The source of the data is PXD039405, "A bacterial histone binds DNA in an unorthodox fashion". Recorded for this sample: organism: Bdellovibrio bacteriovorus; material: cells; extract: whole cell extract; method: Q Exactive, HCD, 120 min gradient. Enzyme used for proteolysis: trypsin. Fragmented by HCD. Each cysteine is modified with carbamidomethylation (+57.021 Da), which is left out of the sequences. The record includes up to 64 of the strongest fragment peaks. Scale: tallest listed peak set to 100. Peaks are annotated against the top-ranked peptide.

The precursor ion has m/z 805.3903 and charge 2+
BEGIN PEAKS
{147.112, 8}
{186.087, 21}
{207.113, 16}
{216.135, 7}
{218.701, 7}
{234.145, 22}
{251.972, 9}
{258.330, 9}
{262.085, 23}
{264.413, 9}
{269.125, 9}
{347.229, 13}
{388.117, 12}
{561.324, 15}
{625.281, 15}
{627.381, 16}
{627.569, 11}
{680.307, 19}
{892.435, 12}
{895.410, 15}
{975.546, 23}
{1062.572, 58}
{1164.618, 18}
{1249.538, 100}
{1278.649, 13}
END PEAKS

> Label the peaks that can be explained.
147.112  y(1)
186.087  b(2)
216.135  y(2)-H2O
234.145  y(2)
269.125  b(3)-CH4SO
347.229  y(3)
561.324  y(5)
975.546  y(9)
1062.572  y(10)

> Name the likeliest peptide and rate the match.
GQM(ox)NTSAETIDVLSK
Match probability: 0.99